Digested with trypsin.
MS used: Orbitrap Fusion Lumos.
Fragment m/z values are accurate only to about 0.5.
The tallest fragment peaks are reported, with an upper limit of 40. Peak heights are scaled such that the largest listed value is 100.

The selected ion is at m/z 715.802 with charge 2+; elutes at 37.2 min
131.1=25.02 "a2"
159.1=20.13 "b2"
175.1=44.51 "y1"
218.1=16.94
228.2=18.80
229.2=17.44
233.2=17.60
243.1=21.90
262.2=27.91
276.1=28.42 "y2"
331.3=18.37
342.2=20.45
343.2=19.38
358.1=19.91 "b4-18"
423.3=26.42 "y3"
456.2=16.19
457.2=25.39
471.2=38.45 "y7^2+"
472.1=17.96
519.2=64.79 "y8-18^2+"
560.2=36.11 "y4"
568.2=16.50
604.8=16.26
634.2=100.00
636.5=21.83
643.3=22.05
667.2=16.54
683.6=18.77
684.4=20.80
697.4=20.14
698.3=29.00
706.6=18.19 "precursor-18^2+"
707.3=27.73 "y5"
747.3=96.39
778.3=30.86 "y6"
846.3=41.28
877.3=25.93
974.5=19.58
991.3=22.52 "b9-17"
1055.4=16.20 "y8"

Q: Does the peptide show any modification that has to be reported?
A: Modified: yes (carbamidomethylation on C4 and oxidation on M8).

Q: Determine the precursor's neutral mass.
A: The m/z less the proton mass (1.00728), all multiplied by 2, is 1429.589 Da.

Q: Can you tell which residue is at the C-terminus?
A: Arginine, symbol R.

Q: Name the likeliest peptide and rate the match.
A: SAGC(cam)NYAM(ox)HFTR
Confidence: high, 99%

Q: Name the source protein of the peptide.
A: Uncharacterized protein (SPN3US_0107, G5DEK0), residues 91 to 102.